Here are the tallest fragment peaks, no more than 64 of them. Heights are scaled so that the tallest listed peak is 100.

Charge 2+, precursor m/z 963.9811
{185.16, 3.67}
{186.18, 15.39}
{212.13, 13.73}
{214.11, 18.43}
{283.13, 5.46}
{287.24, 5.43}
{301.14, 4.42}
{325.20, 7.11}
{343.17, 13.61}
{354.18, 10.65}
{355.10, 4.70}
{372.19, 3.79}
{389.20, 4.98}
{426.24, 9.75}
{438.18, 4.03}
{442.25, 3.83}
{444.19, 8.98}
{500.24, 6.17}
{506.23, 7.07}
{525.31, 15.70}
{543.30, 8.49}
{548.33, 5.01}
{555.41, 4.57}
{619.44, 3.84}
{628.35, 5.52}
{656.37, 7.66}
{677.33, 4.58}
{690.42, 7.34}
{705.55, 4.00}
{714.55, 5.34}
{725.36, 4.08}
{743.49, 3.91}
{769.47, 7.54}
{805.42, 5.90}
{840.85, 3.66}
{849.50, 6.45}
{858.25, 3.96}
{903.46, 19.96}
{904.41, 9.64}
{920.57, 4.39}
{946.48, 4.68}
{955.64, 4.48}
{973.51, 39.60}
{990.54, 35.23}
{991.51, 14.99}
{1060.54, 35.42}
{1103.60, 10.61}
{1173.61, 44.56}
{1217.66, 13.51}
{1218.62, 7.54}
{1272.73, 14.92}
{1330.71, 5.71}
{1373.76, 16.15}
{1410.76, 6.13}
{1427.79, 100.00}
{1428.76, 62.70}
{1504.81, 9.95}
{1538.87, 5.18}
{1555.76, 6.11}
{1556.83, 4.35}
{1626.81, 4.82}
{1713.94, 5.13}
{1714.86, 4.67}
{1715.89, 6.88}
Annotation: 186.18 a2, 214.11 b2, 283.13 b3-H2O, 287.24 y2-NH3, 301.14 b3, 354.18 b4-H2O, 372.19 b4, 500.24 b5, 543.30 y9-H2O 2+, 548.33 y4, 677.33 y5, 705.55 y12-H2O 2+, 714.55 y12 2+, 769.47 y13-H2O 2+, 903.46 y7, 904.41 y7 isotope, 920.57 b9-NH3, 973.51 y8-NH3, 990.54 y8, 991.51 y8 isotope, 1103.60 y9, 1217.66 y10, 1218.62 y10 isotope, 1330.71 y11, 1410.76 y12-NH3, 1427.79 y12, 1428.76 y12 isotope, 1538.87 y13-NH3, 1555.76 y13, 1556.83 y13 isotope, 1626.81 y14, 1713.94 y15, 1714.86 y15 isotope
Call: NVSAQPLNISPEELMER (secure)
Mods: none
Formula: C81H135N23O29S
Monoisotopic mass: 1925.9517 Da
Precursor error: -2.1 ppm
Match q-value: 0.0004
Residues whose order the peaks leave open: N1-V2, P11-E12, L14-R17

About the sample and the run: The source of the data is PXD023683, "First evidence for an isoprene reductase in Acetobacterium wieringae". Recorded for this sample: organism: enrichment culture (Acetobacterium wieringae and Comamonas sp.); material: cells; medium: H2/bicarbonate minimal medium; treatment: no isoprene; time: 10 days. The proteins had been digested by trypsin. Spectra from Orbitrap Fusion Lumos, fragmentation method HCD. Fragments were measured at unit resolution, so match them within 0.5 m/z.